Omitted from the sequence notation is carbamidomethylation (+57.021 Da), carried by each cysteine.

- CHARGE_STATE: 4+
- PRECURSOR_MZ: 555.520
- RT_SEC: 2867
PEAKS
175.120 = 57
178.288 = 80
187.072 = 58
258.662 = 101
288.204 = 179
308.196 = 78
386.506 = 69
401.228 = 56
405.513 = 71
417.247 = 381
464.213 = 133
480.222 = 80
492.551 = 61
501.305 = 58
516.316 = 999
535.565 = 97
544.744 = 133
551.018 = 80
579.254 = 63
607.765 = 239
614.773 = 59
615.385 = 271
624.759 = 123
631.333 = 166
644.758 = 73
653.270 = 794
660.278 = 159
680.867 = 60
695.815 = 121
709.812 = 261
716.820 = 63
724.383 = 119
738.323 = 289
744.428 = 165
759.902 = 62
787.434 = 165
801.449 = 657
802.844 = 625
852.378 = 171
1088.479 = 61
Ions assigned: nothing assigned
First choice: not identified
Precursor neutral mass: 2218.051 Da

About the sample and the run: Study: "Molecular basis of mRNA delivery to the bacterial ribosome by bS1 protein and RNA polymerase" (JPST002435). The sample analysed here came from Escherichia coli. Sample conditions: fraction: peptide SEC fraction 9. Cleavage enzyme: trypsin. Precursors were fragmented using HCD; instrument: Orbitrap Fusion Lumos.